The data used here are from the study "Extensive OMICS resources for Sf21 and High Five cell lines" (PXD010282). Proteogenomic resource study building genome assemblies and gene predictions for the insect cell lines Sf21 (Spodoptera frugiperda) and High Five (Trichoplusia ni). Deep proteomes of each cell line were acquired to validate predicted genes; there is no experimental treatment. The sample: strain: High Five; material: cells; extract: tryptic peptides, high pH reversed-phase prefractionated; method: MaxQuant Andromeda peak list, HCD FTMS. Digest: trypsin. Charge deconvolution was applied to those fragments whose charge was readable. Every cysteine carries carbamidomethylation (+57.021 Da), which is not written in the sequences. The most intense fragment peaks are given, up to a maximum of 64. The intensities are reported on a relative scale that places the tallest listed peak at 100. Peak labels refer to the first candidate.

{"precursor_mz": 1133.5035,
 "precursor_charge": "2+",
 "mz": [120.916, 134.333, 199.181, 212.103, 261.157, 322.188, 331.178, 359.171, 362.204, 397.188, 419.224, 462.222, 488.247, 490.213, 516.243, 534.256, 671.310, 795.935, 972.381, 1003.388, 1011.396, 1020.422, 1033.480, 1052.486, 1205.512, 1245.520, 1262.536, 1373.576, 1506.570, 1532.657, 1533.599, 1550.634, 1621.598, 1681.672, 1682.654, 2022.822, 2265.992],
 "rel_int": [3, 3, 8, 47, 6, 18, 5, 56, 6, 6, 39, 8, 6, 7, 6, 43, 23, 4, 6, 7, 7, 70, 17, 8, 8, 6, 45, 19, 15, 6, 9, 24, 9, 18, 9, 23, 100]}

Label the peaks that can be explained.
a2 = 199.18 | internal-PN = 212.10 | y3 = 261.16 | internal-PNF = 359.17 | y4 = 362.20 | y5 = 419.22 | internal-PNFM = 490.21 | y6-H2O = 516.24 | y6 = 534.26 | y7 = 671.31 | y19-H2O^2+ = 1011.40 | y19^2+ = 1020.42 | y10 = 1033.48 | y12 = 1205.51 | y13-NH3 = 1245.52 | y13 = 1262.54 | y14-NH3 = 1373.58 | y15-NH3 = 1533.60 | y15 = 1550.63 | y16 = 1681.67 | y19-NH3 = 2022.82 | parent = 2265.99

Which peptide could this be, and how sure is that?
1. IIPNFMCQGGDFTNHN[+0.9840]GTGGK (very high, 99%)

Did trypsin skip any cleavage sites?
No.

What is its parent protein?
Peptidyl-prolyl cis-trans isomerase (LOC118278536, A0A9R0DHY8, Spodoptera frugiperda), residues 83 to 103; it is shared, with other genes numbering 2.

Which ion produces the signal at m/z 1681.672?
The peak at m/z 1681.672 is assigned to y16, which represents the last 16 residues (MCQGGDFTNHNGTGGK), charge 1+.